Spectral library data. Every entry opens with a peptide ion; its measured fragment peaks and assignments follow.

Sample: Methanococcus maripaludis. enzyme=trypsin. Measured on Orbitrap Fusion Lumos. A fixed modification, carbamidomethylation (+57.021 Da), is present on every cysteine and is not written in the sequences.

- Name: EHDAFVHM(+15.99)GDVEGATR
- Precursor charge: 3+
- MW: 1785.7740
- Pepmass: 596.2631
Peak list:
1) 110.071;88 "Imm-H"
2) 120.080;14 "Imm-F"
3) 166.060;13
4) 175.118;21 "y1"
5) 176.081;11
6) 204.076;7
7) 221.103;64
8) 237.134;8 "int(VH)"
9) 239.113;10 "a2"
10) 249.097;75 "b2-H2O"
11) 250.081;11
12) 253.092;7 "int(HD)"
13) 259.139;8 "y2-NH3"
14) 267.108;54 "b2"
15) 289.118;6
16) 334.139;18 "int(DAF)"
17) 354.166;7
18) 364.125;39 "b3-H2O"
19) 382.134;16 "b3"
20) 395.685;10
21) 404.225;43 "y4"
22) 409.682;23 "b7-H2O++"
23) 418.687;13 "b7++"
24) 435.161;38 "b4-H2O"
25) 444.214;6
26) 453.173;10 "b4"
27) 483.200;7 "b8-H2O++"
28) 512.743;40 "y10-CH4SO++"
29) 531.917;16
30) 533.267;34 "y5"
31) 537.224;10
32) 542.269;6
33) 544.743;33 "y10++"
34) 553.251;21 "y15+++"
35) 554.239;14
36) 562.276;6 "y11-CH4SO++"
37) 564.256;8
38) 568.928;40
39) 569.725;7
40) 574.931;13 "precursor-CH4SO+++"
41) 575.265;16 "precursor-CH4SO+++ iso1"
42) 582.230;31 "b5-H2O"
43) 584.253;8
44) 590.260;56 "precursor-H2O+++"
45) 594.277;9 "y11++"
46) 600.240;15 "b5"
47) 632.334;56 "y6"
48) 653.302;9
49) 667.810;8 "y12++"
50) 668.311;8 "y12++ iso1"
51) 671.325;12 "y13-CH4SO++"
52) 681.298;15 "b6-H2O"
53) 699.308;23 "b6"
54) 703.326;12 "y13++"
55) 728.843;33 "y14-CH4SO++"
56) 747.361;18 "y7"
57) 760.841;38 "y14++"
58) 804.383;100 "y8"
59) 860.394;6
60) 887.418;93 "y9-CH4SO"
61) 889.409;7
62) 951.417;33 "y9"
63) 1024.476;28 "y10-CH4SO"
64) 1088.474;12 "y10"
END
How sure: 99%